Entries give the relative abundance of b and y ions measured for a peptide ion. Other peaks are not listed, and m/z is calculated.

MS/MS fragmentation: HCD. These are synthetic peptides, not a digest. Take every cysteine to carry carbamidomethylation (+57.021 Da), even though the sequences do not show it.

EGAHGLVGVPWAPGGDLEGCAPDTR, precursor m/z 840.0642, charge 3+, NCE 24
276.167[13] (y2)
410.719[2] (b9++)
459.246[10] (b10++)
488.246[9] (y4)
552.285[6] (b11++)
559.283[4] (y5)
565.273[3] (b6)
587.804[11] (b12++)
636.330[1] (b13++)
664.341[6] (b7)
672.796[100] (y13++)
708.315[14] (y14++)
719.314[3] (y6)
721.363[4] (b8)
776.336[15] (y7)
807.407[1] (b17++)
820.431[53] (b9)
849.881[20] (y16++)
871.928[2] (b18++)
905.378[9] (y8)
917.484[1] (b10)
1018.462[4] (y9)
1103.563[5] (b11)
1133.489[2] (y10)
1174.600[30] (b12)
1190.511[2] (y11)
1247.532[3] (y12)
1344.585[32] (y13)
1415.622[3] (y14)

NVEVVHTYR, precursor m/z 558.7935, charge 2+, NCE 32
175.119[67] (y1)
214.119[39] (b2)
338.182[8] (y2)
343.161[25] (b3)
387.716[8] (y6++)
439.230[17] (y3)
442.230[14] (b4)
452.238[11] (y7++)
576.289[44] (y4)
675.357[53] (y5)
774.426[44] (y6)
903.468[100] (y7)
942.468[11] (b8)

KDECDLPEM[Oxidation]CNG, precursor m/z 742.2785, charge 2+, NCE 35
190.082[12] (y2)
244.129[16] (b2)
350.113[22] (y3)
373.172[8] (b3)
497.148[14] (y4)
533.202[14] (b4)
648.229[42] (b5)
723.244[46] (y6)
761.313[100] (b6)
858.366[4] (b7)
987.409[25] (b8)
1134.444[4] (b9)

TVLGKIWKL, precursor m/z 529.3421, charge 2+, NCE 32
132.102[9] (y1)
201.123[89] (b2)
260.197[18] (y2)
314.207[5] (b3)
344.231[3] (y5++)
372.742[8] (y6++)
429.284[30] (y7++)
446.276[27] (y3)
478.818[8] (y8++)
499.324[4] (b5)
559.360[10] (y4)
612.408[8] (b6)
687.455[6] (y5)
744.477[53] (y6)
798.487[5] (b7)
857.561[100] (y7)
956.629[3] (y8)

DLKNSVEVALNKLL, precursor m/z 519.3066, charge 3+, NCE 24
132.102[48] (y1)
229.118[18] (b2)
245.186[8] (y2)
300.708[11] (y5++)
329.182[16] (b6++)
336.226[22] (y6++)
373.281[10] (y3)
385.760[33] (y7++)
393.703[48] (b7++)
443.237[51] (b8++)
450.282[8] (y8++)
478.756[34] (b9++)
487.324[55] (y4)
535.298[6] (b10++)
558.288[43] (b5)
600.408[87] (y5)
656.367[26] (b12++)
657.357[37] (b6)
664.401[11] (y12++)
671.445[84] (y6)
712.909[77] (b13++)
770.513[31] (y7)
786.399[100] (b7)
885.468[30] (b8)
899.556[24] (y8)
956.505[18] (b9)
1069.589[5] (b10)
1183.632[5] (b11)

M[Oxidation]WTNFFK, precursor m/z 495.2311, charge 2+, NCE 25
147.113[18] (y1)
294.181[17] (y2)
334.122[26] (b2)
421.713[2] (y6++)
435.170[5] (b3)
441.250[8] (y3)
549.213[2] (b4)
555.293[20] (y4)
656.340[100] (y5)
696.281[8] (b5)
842.420[28] (y6)